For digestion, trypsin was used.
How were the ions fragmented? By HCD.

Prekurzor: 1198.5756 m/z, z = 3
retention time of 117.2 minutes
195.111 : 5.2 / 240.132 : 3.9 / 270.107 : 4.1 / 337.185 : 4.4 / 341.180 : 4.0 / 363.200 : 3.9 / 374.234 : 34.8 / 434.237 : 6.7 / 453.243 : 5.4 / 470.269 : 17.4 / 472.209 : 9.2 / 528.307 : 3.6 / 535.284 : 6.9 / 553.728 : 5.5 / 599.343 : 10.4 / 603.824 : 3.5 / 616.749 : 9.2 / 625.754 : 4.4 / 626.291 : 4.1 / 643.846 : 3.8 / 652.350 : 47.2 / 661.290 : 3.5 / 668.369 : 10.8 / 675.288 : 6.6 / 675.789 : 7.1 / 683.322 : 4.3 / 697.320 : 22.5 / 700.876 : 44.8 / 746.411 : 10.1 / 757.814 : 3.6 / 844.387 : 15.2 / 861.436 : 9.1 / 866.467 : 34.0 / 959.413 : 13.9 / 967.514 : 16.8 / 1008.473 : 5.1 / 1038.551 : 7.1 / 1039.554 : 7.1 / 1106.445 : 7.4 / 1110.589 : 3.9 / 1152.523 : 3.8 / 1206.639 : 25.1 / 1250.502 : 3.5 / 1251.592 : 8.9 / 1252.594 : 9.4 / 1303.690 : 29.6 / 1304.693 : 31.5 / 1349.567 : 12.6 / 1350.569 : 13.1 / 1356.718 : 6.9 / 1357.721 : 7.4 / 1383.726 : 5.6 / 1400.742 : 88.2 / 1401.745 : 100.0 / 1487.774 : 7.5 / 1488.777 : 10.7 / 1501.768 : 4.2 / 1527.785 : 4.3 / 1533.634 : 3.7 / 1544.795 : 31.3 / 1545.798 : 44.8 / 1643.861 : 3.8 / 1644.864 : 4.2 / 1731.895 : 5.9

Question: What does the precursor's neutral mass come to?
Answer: The value is 3592.705 Da, the product of (m/z − 1.00728) and 3.

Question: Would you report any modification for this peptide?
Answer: Yes, list a TMTpro tag on the N-terminus, phosphorylation on S1 and oxidation on M7.

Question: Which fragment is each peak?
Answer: 470.269 = y4 | 668.369 = y6 +PT | 866.467 = y8 +PT | 967.514 = y9 +T | 1038.551 = y10 +A | 1206.639 = y12 +PA | 603.824 = y12^2 | 1303.690 = y13 +P | 652.350 = y13^2 | 1400.742 = y14 +P | 700.876 = y14^2 | 1487.774 = y15 +S | 1544.795 = y16 +G | 1643.861 = y17 +V | 472.209 = b1 +[+304.2071]-S[+79.9663] | 697.320 = b4 +PGA | 844.387 = b5 +F | 959.413 = b6 +D | 1106.445 = b7 +M[+15.9949] | 1250.502 = b9 +SG | 1349.567 = b10 +V | 453.243 = y4-NH3 | 1383.726 = y14-NH3 | 528.307 = b3-H3PO4 | 599.343 = b4-H3PO4 | 746.411 = b5-H3PO4 | 861.436 = b6-H3PO4 | 1008.473 = b7-H3PO4 | 1152.523 = b9-H3PO4 | 1251.592 = b10-H3PO4 | 195.111 = internal-PP | 240.132 = internal-PAA | 337.185 = internal-PPAA | 341.180 = internal-VGSP | 363.200 = internal-PPPA | 434.237 = internal-PPPAA | 535.284 = internal-PPPAAT | 1039.554 = y10 isotope | 1252.594 = b10-H3PO4 isotope | 1304.693 = y13 isotope | 1350.569 = b10 isotope | 1401.745 = y14 isotope | 1488.777 = y15 isotope | 1545.798 = y16 isotope | 1644.864 = y17 isotope

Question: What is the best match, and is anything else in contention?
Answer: [+304.2071]-S[+79.9663]PGAFDM[+15.9949]SGVGGSLAESVGSPPPAATPTPTPPTR
Confidence: 99%

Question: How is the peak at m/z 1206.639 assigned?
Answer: m/z 1206.639 is labelled y12, which refers to the last 12 residues (PAATPTPTPPTR), charge 1+.